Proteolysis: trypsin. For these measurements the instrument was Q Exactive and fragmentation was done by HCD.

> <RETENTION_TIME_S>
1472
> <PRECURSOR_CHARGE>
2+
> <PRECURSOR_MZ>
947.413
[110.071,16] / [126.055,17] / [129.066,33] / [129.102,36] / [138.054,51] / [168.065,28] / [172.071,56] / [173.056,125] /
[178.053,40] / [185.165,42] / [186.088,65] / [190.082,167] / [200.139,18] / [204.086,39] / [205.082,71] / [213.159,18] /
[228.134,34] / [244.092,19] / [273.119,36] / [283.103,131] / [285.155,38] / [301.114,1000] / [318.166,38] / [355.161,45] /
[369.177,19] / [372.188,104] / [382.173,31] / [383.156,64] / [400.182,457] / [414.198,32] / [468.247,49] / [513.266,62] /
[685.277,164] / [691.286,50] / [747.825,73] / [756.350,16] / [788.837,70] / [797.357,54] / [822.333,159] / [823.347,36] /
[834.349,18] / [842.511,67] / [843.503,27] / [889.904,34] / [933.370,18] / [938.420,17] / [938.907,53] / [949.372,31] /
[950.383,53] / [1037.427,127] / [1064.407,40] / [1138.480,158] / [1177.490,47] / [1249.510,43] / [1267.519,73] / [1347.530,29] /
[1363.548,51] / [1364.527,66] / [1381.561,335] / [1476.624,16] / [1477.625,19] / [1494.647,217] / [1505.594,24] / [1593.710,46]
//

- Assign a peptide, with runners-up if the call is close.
  DGQVINETSQHHDDLE(+57.02)
ID confidence: 0.90

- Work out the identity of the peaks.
  y1	205.082
y2	318.166
y5	685.277
y6	822.333
y8	1037.427
y9	1138.480
y10	1267.519
y11	1381.561
y11 2+	691.286
y12	1494.647
y12 2+	747.825
y13	1593.710
y13 2+	797.357
y15 2+	889.904
b2	173.056
b3	301.114
b4	400.182
b5	513.266
b7	756.350
b14 2+	788.837
y7-NH3	933.370
y10-H2O	1249.510
y11-H2O	1363.548
y11-NH3	1364.527
y12-H2O	1476.624
y12-NH3	1477.625
b3-H2O	283.103
b4-H2O	382.173
b4-NH3	383.156
a3	273.119
a4	372.188
p-NH3 2+	938.907
int(VI-CO)	185.165
int(GQ)	186.088
int(QV-CO)	200.139
int(VI)	213.159
int(QV)	228.134
int(NE)	244.092
int(GQV)	285.155
imm H	110.071

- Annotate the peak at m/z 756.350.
  Ion b7 is the peak at m/z 756.350: the first 7 residues (DGQVINE), charge 1+.

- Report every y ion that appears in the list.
  y1, y2, y5, y6, y8, y9, y10, y11, y12, y13 and y15.

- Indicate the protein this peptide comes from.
  Vimentin (VIM, P08670), residues 451 to 466.